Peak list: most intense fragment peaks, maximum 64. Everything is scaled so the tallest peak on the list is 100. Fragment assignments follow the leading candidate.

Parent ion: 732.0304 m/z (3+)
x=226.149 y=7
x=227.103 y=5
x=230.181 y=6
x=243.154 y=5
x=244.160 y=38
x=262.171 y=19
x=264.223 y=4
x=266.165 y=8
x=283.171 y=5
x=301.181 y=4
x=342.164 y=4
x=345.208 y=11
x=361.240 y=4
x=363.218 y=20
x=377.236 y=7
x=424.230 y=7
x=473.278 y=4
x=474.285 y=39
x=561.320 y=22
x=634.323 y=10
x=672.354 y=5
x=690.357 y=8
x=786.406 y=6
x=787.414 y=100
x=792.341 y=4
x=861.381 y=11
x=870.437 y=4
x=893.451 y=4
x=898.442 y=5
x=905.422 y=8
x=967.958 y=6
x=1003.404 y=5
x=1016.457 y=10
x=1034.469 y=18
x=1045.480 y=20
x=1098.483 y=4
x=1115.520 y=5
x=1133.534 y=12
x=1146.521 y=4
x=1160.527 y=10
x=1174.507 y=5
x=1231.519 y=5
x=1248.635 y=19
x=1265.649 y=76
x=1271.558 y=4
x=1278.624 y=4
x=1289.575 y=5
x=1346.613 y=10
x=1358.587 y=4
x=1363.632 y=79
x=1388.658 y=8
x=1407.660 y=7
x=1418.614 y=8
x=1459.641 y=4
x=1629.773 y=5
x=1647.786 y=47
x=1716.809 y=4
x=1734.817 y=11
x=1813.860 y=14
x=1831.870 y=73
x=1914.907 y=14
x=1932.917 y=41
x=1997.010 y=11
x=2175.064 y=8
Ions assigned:
mz,ion
377.236,y3 +PEK(+4)
474.285,y4 +P
561.320,y5 +S
690.357,y6 +E
787.414,y7 +P
1160.527,y10 +DEE
1289.575,y11 +E
1418.614,y12 +E
1647.786,y14 +PK(+4)
1734.817,y15 +S
1831.870,y16 +P
1932.917,y17 +T
262.171,b2 +EK(+4)
363.218,b3 +T
1278.624,b11
1914.907,b17
672.354,y6-H2O
898.442,y8-H2O
1271.558,y11-H2O
1629.773,y14-H2O
1716.809,y15-H2O
1813.860,y16-H2O
244.160,b2-H2O
345.208,b3-H2O
227.103,internal EP
230.181,internal PK(+4)
Rank 1: EK(+4)TPSPK(+4)EEDEEPESPPEK(+4)
Confidence: high, 99%
Close rivals: none close
Modified residues: a SILAC label on K2, a SILAC label on K7 and a SILAC label on K19
Formula: C92H132[2H]12N22O39
Calculated mass: 2193.0714 Da
Precursor error: -0.9 ppm
Share of listed intensity explained: 56%
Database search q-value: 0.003
Species: Homo sapiens
Observed mass: 2193.069 Da
Residues whose order the peaks leave open: E1-K2, P6-K7, D10-E11, E18-K19

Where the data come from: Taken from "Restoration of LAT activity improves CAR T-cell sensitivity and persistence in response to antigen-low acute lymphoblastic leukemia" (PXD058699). Sample from Homo sapiens. Cleavage enzyme: trypsin. The mass spectrometer was Q Exactive HF-X. Note that fragments of known charge are reported as if singly charged.